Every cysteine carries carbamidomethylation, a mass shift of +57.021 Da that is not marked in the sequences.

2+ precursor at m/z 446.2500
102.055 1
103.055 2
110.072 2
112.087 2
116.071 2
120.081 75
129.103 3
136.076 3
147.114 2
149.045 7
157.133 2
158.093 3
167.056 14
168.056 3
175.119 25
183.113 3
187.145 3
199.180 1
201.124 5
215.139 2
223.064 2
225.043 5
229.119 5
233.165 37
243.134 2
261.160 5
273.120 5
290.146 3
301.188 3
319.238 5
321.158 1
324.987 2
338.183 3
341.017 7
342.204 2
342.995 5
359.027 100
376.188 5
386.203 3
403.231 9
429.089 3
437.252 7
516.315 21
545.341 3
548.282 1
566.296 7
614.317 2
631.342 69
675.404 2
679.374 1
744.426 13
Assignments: 175.119: y1+, 290.146: y2+, 403.231: y3+, 516.315: y4+, 631.342: y5+, 744.426: y6+, 261.160: b2+, 376.188: b3+, 158.093: y1-NH3+, 273.120: y2-NH3+, 386.203: y3-NH3+, 614.317: y5-NH3+, 233.165: a2+, 201.124: internal LD-CO, 229.119: internal LD, 342.204: internal LDI, 112.087: immonium R-NH3, 120.081: immonium F
Ranked matches:
  FLDIIDR [99%]
Matched intensity: 58%
Bonds covered: 6 of 6
Protein: Uncharacterized protein (Tb04.2H8.1280, D6XFL2)

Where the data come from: Taxonomy: Trypanosoma brucei. Conditions of this sample: material: cells; time: bloodstream form. Cleavage enzyme: trypsin. Which instrument? Q Exactive. Charge deconvolution was applied to those fragments whose charge was readable.